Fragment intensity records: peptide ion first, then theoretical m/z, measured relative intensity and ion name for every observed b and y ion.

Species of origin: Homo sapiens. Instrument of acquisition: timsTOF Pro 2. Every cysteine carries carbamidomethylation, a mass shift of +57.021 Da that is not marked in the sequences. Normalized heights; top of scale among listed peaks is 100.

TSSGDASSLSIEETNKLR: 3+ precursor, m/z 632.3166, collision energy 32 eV
288.203 62 y2
380.719 100 y6(2+)
416.298 48 y3
445.241 23 y7(2+)
448.167 27 b5
501.783 38 y8(2+)
530.341 35 y4
545.299 73 y9(2+)
601.841 49 y10(2+)
631.389 21 y5
645.357 17 y11(2+)
688.873 54 y12(2+)
693.269 41 b8
724.391 33 y13(2+)
760.431 24 y6
781.905 62 y14(2+)
810.415 19 y15(2+)
853.931 43 y16(2+)
889.474 50 y7
893.385 35 b10
1002.558 43 y8
1089.590 38 y9
1135.511 19 b12
1202.674 22 y10
1289.706 11 y11
1376.738 18 y12
1447.775 9 y13

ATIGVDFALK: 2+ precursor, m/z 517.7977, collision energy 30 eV
260.197 52 y2
331.234 42 y3
478.302 12 y4
593.329 59 y5
692.398 57 y6
749.419 100 y7
862.503 67 y8
963.551 20 y9

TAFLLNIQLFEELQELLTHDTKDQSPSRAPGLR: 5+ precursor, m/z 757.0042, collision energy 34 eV
320.160 100 b3
433.245 44 b4
470.770 83 y9(2+)
534.799 24 y10(2+)
546.329 53 b5
592.313 78 y11(2+)
660.372 25 b6
706.884 11 y13(2+)
764.397 27 y14(2+)
773.456 67 b7
832.927 17 y15(2+)
883.451 13 y16(2+)
901.514 15 b8
939.993 11 y17(2+)
996.535 24 y18(2+)
1014.598 15 b9
1061.056 30 y19(2+)
1125.085 25 y20(2+)
1181.627 62 y21(2+)
1310.670 31 y23(2+)
1311.713 13 y12
1412.760 29 y13

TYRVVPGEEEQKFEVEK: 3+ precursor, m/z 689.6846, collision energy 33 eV
276.155 69 y2
375.224 75 y3
387.219 100 b7(2+)
421.219 15 b3
451.740 40 b8(2+)
504.266 86 y4
516.261 18 b9(2+)
518.769 52 y8(2+)
520.288 15 b4
580.783 15 b10(2+)
583.290 49 y9(2+)
619.356 66 b5
644.812 37 b11(2+)
651.335 38 y5
716.409 38 b6
724.849 57 y12(2+)
773.430 68 b7
774.383 45 y13(2+)
779.430 31 y6
782.394 35 b13(2+)
823.917 58 y14(2+)
846.915 62 b14(2+)
901.968 15 y15(2+)
902.473 85 b8
907.488 52 y7
960.971 38 b16(2+)
1036.531 71 y8
1160.558 35 b10
1165.573 65 y9
1288.617 66 b11

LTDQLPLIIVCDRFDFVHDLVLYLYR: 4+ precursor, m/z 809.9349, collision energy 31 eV
215.139 11 b2
330.166 39 b3
338.182 7 y2
451.266 8 y3
458.225 100 b4
571.309 83 b5
596.330 7 y9(2+)
614.330 39 y4
668.361 47 b6
719.398 30 y11(2+)
727.414 48 y5
776.912 30 y12(2+)
826.482 37 y6
894.529 19 b8
928.496 40 y14(2+)
939.566 38 y7
986.010 20 y15(2+)
1054.593 32 y8
1066.025 35 y16(2+)
1106.682 7 b10
1115.559 25 y17(2+)
1172.101 94 y18(2+)
1191.652 40 y9
1228.643 58 y19(2+)
1285.185 27 y20(2+)
1333.712 70 y21(2+)

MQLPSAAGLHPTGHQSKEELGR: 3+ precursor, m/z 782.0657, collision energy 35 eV
260.106 35 b2
345.224 64 y3
373.190 65 b3
474.267 33 y4
669.842 50 y12(2+)
699.349 24 b7
738.371 38 y13(2+)
818.437 28 y7
823.424 11 y15(2+)
858.942 23 y16(2+)
894.461 46 y17(2+)
986.503 100 y19(2+)
1043.045 55 y20(2+)